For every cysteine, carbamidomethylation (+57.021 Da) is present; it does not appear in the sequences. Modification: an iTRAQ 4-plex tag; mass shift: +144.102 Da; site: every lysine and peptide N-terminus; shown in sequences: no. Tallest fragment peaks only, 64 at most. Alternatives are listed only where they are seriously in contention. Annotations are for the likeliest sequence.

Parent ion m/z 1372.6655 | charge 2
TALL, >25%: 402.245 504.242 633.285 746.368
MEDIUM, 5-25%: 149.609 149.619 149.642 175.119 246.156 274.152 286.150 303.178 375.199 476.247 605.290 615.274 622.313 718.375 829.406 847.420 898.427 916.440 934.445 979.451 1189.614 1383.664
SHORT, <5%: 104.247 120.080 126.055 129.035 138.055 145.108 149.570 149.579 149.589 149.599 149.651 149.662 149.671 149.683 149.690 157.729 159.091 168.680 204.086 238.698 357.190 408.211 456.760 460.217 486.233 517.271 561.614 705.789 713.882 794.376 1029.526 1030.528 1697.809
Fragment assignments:
175.119  y1
303.178  y2
402.245  y3
517.271  y4
794.376  y6
979.451  y8
1383.664  y12
1697.809  y14
274.152  b1
375.199  b2
504.242  b3
633.285  b4
746.368  b5
847.420  b6
934.445  b7
286.150  y2-NH3
357.190  b2-H2O
486.233  b3-H2O
615.274  b4-H2O
829.406  b6-H2O
916.440  b7-H2O
1029.526  b8-H2O
246.156  a1
476.247  a3
605.290  a4
718.375  a5
120.080  immonium F
159.091  immonium W
145.108  tag ion
1030.528  b8-H2O+i
Suggested sequence: ETEEITSLWQGSLFNANYDVQR
Probability: 0.99
PTMs: only the fixed ones
Protein: LRP chaperone MESD (Mesd, Q9ERE7)
Observed mass: 2743.316 Da
Order taken from the database: W9-Q10, G11-F14, N15-A16, N17-Y18

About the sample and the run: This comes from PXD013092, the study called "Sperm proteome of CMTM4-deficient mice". Organism(s): Mus musculus. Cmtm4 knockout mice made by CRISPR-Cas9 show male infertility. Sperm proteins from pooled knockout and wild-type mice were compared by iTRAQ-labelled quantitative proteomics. Experimental condition: material: sperm; itraq mix: Cmtm4 knockout and wild type. The peptides come from proteins digested with trypsin. The mass spectrometer used for acquisition was Q Exactive.